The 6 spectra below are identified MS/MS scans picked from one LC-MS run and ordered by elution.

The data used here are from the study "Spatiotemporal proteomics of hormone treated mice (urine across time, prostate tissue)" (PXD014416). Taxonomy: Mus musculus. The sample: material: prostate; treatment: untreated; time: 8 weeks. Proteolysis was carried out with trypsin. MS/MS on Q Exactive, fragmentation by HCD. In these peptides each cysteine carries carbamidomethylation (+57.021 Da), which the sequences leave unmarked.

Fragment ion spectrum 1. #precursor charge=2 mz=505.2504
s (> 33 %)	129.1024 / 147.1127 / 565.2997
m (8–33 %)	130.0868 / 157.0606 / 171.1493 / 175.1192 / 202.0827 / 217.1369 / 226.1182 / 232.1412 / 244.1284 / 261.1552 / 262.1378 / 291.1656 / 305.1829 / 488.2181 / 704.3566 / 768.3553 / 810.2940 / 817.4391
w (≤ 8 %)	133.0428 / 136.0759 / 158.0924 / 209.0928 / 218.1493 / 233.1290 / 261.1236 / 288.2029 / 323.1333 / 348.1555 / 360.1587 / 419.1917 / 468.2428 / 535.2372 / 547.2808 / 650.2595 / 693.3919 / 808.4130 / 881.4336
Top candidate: SNDKPYSAK
Confidence: very high
PTMs: none | Mass error: -1.4 ppm | Bonds covered: 7 of 8 | Organism: Mus musculus | Order not fixed by the main ion series: S1-N2
What each peak is: 129.1024 y1-H2O, 565.2997 y5, 147.1127 y1, 130.0868 y1-NH3, 305.1829 y3, 202.0827 b2, 693.3919 y6, 808.4130 y7, 218.1493 y2, 348.1555 int. PYS, 547.2808 y5-H2O, 136.0759 Y immonium, 468.2428 y4, 419.1917 int. PYSA

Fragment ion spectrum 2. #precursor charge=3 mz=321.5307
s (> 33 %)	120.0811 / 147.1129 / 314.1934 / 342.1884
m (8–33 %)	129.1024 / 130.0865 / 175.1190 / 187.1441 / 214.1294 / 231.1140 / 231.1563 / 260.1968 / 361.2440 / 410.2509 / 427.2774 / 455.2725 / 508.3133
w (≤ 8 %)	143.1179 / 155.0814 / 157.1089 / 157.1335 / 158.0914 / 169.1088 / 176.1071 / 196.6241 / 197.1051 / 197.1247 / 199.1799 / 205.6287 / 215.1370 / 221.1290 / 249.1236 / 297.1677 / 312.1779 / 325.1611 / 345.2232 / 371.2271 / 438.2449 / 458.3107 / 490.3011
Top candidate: RGQIFTLK
Confidence: very high
PTMs: none | Mass error: -0.7 ppm | Bonds covered: 6 of 7 | Organism: Mus musculus | Order not fixed by the main ion series: R1-G2
What each peak is: 120.0811 F immonium, 342.1884 b3, 147.1129 y1, 314.1934 a3, 427.2774 a4, 130.0865 y1-NH3, 129.1024 y1-H2O, 187.1441 int. TL-CO, 214.1294 b2, 260.1968 y2, 361.2440 y3, 455.2725 b4, 508.3133 y4, 231.1140 int. FT-H2O, 438.2449 b4-NH3, 197.1051 b2-NH3, 325.1611 b3-NH3, 215.1370 int. TL, 221.1290 int. FT-CO, 249.1236 int. FT, 490.3011 y4-H2O

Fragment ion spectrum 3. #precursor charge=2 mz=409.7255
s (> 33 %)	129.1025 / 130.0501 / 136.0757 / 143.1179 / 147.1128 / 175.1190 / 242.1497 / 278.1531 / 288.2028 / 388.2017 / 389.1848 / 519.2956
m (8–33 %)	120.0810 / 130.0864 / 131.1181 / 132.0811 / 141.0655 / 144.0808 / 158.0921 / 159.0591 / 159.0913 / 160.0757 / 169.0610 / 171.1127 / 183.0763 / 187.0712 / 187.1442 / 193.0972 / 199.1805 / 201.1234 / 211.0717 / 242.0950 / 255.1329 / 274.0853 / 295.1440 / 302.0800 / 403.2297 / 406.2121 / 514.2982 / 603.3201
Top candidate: EGLLQMK
Confidence: very high
PTMs: none | Mass error: -0.4 ppm | Bonds covered: 5 of 6 | Order not fixed by the main ion series: E1-G2
What each peak is: 519.2956 y4, 278.1531 y2, 389.1848 y3-NH3, 129.1025 y1-H2O, 147.1128 y1, 388.2017 y3-H2O, 187.0712 b2, 130.0864 y1-NH3, 406.2121 y3, 169.0610 b2-H2O

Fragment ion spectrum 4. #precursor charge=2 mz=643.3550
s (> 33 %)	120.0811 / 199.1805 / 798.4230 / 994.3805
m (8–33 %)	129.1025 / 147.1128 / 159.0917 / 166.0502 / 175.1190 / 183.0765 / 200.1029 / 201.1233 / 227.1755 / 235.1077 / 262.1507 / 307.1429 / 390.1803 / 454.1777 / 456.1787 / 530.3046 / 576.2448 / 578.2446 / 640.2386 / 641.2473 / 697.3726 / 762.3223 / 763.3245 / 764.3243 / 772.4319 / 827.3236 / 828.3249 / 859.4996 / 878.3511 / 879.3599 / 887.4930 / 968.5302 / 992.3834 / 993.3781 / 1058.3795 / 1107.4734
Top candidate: FGLGITSHVAQR
Confidence: high
PTMs: none | Mass error: +1.2 ppm | Bonds covered: 4 of 11 | Organism: Mus musculus | Order not fixed by the main ion series: F1-L3, G4-I5, S7-Q11
What each peak is: 120.0811 F immonium, 798.4230 y7, 175.1190 y1, 968.5302 y9, 697.3726 y6

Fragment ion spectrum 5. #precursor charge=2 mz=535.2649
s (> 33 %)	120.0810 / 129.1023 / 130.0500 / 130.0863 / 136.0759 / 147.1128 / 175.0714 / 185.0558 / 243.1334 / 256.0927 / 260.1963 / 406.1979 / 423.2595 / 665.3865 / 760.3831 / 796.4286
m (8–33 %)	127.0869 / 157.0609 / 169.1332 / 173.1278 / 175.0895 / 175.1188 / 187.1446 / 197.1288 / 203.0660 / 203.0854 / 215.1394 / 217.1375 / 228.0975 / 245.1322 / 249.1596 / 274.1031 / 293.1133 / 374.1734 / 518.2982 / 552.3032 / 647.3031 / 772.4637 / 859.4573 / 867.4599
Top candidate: DSAMLEYLK
Confidence: very high
PTMs: none | Mass error: -0.8 ppm | Bonds covered: 7 of 8 | Organism: Mus musculus | Order not fixed by the main ion series: D1-S2
What each peak is: 185.0558 b2-H2O, 175.0714 a2, 256.0927 b3-H2O, 147.1128 y1, 665.3865 y5, 260.1963 y2, 243.1334 int. LE, 129.1023 y1-H2O, 136.0759 Y immonium, 423.2595 y3, 130.0863 y1-NH3, 406.1979 int. LEY, 796.4286 y6, 374.1734 int. MLE, 215.1394 int. LE-CO, 552.3032 y4, 217.1375 int. ML-CO, 203.0660 b2, 274.1031 b3, 245.1322 int. ML, 867.4599 y7, 203.0854 int. AM, 175.0895 int. AM-CO, 293.1133 int. EY

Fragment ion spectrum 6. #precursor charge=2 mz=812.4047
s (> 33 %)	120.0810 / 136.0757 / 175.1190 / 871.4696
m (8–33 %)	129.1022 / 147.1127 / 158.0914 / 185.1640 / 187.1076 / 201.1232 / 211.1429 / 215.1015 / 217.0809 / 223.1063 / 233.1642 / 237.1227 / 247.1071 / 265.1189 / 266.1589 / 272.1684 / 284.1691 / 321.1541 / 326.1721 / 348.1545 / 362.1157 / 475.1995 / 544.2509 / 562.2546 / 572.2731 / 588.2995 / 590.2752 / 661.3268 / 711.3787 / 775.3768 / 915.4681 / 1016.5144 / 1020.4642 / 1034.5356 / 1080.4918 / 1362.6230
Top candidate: (pyro)-QLTYTYPLVYDHK
Confidence: very high
PTMs: cyclisation to pyroglutamate on the N-terminus | Mass error: -2.0 ppm | Bonds covered: 7 of 12 | Order not fixed by the main ion series: Q1-T3, Y4-T5, P7-L8, Y10-D11
What each peak is: 136.0757 Y immonium, 871.4696 y7, 1016.5144 y8-H2O, 284.1691 y2, 572.2731 b5-H2O, 326.1721 b3, 147.1127 y1, 129.1022 y1-H2O, 1034.5356 y8, 588.2995 int. PLVYD, 562.2546 y4, 590.2752 b5, 266.1589 y2-H2O, 661.3268 y5, 544.2509 y4-H2O